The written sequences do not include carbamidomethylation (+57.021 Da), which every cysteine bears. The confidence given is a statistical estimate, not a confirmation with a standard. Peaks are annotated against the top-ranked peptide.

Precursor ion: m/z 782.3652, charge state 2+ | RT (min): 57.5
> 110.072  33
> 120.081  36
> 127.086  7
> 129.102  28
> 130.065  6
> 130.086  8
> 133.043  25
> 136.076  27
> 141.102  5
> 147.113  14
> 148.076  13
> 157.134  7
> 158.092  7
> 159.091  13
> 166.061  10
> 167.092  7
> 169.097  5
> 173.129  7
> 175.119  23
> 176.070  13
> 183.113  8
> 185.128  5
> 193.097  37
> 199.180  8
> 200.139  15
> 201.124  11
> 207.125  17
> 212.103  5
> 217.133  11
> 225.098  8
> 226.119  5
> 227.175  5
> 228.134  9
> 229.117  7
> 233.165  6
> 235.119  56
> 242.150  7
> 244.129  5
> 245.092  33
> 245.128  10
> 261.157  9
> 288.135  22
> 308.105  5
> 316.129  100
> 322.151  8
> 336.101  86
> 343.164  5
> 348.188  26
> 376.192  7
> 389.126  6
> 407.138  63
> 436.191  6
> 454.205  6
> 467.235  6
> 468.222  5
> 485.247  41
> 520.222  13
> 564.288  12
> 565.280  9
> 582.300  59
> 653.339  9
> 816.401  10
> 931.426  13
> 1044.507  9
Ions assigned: 147.11 (y1 +K); 261.16 (y2 +N); 348.19 (y3 +S); 485.25 (y4 +H); 582.30 (y5 +P); 653.34 (y6 +A); 816.40 (y7 +Y); 931.43 (y8 +D); 1044.51 (y9 +I); 176.07 (b1 +[Formyl]-F); 336.10 (b2 +C); 407.14 (b3 +A); 520.22 (b4 +L); 129.10 (y1-H2O); 130.09 (y1-NH3); 244.13 (y2-NH3); 467.24 (y4-H2O); 468.22 (y4-NH3); 564.29 (y5-H2O); 389.13 (b3-H2O); 148.08 (a1); 308.11 (a2); 141.10 (int(AP-CO)); 157.13 (int(AL-CO)); 169.10 (int(AP)); 185.13 (int(AL)); 199.18 (int(LI-CO)); 201.12 (int(ID-CO)); 207.13 (int(PH-CO)); 225.10 (int(HS)); 227.18 (int(LI)); 229.12 (int(ID)); 235.12 (int(PH)); 322.15 (int(PHS)); 436.19 (int(PHSN)); 110.07 (imm. H); 120.08 (imm. F); 133.04 (imm. C(cam)); 136.08 (imm. Y)
ID: [Formyl]-FCALIDYAPHSNK
How sure: 90%
Modified residues: formylation on the N-terminus | Theoretical neutral mass: 1562.7188 Da | Explained intensity: 66% | Cleavages seen: 12 of 12 | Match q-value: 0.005 | Precursor neutral mass: 1562.716 Da | Order taken from the database: none

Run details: The digest was prepared with trypsin. Fragmented by HCD.